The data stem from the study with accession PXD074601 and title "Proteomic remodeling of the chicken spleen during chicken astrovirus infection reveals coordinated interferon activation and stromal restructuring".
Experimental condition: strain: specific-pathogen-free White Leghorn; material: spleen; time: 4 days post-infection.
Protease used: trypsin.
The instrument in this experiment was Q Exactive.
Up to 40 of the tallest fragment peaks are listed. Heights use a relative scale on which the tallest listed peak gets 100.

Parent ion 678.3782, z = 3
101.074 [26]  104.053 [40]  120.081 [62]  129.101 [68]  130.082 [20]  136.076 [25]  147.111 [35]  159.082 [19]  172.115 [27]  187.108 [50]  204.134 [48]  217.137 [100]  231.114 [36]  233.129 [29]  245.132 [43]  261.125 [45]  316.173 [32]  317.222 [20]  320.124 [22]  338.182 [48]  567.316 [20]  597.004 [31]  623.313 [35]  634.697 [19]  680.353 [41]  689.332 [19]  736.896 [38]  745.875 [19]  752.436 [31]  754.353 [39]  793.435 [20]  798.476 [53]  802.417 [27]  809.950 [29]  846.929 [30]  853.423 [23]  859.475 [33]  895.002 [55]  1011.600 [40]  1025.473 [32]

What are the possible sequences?
MLAVDHENVRPDIILLGK, 0.99

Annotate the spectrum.
147.111 y1, 204.134 y2, 317.222 y3, 752.436 y13^2, 809.950 y14^2, 859.475 y15^2, 895.002 y16^2, 597.004 y16^3, 634.697 y17^3, 245.132 b2, 689.332 b12^2, 745.875 b13^2, 802.417 b14^2, 129.101 y1-H2O, 187.108 y2-NH3, 217.137 a2, 104.053 M immonium